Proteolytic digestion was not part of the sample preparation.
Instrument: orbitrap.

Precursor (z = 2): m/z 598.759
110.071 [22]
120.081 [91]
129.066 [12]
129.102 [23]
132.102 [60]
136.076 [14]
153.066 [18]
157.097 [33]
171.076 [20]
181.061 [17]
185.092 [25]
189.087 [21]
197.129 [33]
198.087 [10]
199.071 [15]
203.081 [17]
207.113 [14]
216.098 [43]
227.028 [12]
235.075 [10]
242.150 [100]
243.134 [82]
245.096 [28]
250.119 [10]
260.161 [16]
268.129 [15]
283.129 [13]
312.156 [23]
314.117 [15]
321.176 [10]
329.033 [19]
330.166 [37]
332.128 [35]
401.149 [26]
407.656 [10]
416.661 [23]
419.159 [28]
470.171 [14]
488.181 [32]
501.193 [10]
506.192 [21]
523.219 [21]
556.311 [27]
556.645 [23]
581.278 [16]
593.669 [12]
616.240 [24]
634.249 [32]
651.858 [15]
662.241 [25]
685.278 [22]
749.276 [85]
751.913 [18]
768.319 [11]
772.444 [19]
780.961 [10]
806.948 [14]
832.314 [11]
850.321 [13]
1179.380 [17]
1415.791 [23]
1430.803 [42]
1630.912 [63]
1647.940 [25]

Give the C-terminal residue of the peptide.
L/I (leucine or isoleucine).

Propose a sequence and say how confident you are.
SPM[Oxidation]SSQDTSQL
Confidence in the match: near certain
Runners-up: n/a

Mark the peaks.
132.102 = y1+ | 157.097 = a2+ | 185.092 = b2+ | 242.150 = y2-H2O+ | 243.134 = y2-NH3+ | 260.161 = y2+ | 268.129 = b3-CH4SO+ | 314.117 = b3-H2O+ | 330.166 = y3-NH3+ | 332.128 = b3+ | 401.149 = b4-H2O+ | 419.159 = b4+ | 488.181 = b5-H2O+ | 506.192 = b5+ | 616.240 = b6-H2O+ | 634.249 = b6+ | 662.241 = int. PM[Oxidation]SSQD | 685.278 = b7-CH4SO+ | 749.276 = b7+ | 832.314 = b8-H2O+ | 850.321 = b8+

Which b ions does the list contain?
b2, b3, b4, b5, b6, b7 and b8.

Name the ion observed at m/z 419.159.
m/z 419.159 is due to b4+, that is, the first 4 residues (SPMS), charge 1+.

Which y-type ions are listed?
y1 and y2.

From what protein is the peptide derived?
von Willebrand factor A domain-containing protein 5A (VWA5A, O00534), residues 294 to 304.